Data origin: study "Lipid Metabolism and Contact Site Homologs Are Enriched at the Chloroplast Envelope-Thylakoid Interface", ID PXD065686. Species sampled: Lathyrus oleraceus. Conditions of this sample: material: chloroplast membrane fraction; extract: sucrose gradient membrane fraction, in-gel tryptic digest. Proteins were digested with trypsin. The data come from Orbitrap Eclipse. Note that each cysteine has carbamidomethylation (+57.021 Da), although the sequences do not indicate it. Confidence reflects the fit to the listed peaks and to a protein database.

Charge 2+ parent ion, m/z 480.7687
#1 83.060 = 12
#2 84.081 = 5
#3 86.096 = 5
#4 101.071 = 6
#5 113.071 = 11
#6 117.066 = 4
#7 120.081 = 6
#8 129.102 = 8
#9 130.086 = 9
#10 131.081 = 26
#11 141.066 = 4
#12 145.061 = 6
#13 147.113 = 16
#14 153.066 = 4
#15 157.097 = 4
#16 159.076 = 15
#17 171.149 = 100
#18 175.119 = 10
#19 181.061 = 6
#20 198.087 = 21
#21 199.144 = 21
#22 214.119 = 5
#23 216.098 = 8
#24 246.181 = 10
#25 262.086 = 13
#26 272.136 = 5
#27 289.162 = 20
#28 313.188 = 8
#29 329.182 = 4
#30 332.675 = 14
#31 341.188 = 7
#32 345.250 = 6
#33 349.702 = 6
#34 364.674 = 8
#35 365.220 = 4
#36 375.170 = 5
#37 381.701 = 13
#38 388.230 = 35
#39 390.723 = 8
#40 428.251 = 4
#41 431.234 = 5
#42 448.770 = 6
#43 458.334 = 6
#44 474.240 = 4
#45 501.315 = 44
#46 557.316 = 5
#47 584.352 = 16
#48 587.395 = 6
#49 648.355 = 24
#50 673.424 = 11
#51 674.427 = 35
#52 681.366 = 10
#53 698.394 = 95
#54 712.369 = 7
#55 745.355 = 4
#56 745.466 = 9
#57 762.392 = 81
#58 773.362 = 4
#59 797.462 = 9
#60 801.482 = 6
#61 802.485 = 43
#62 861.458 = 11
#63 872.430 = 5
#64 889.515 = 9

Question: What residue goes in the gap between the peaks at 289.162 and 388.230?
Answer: Observed difference: 99.068. Matching residue: valine (V). Residue mass: 99.068.

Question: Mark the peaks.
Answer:
y(1): 175.119
y(2): 289.162
y(3): 388.230
y(4): 501.315
y(5): 648.355
y(6): 762.392
y(6)++: 381.701
y(7): 861.458
y(7)++: 431.234
b(2): 199.144
b(3): 313.188
y(2)-NH3: 272.136
y(5)-CH4SO: 584.352
y(6)-CH4SO: 698.394
y(6)-CH4SO++: 349.702
y(7)-CH4SO: 797.462
a(2): 171.149
prec-CH4SO++: 448.770
int. VN: 214.119
int. NM[Oxidation]: 262.086
int. NM[Oxidation]L: 375.170
int. VNM[Oxidation]L: 474.240
Imm-L/I: 86.096

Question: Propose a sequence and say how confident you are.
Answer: VVNM[Oxidation]LVNR
Conf.: almost certain
Runners-up: none close
Further peaks fit a co-eluting peptide: ASGASQLVVK [z=2] - y(1) 147.113, b(2) 159.076, b(3) 216.098, y(2) 246.181, y(3) 345.250, y(4) 458.334, y(6) 673.424, y(8) 801.482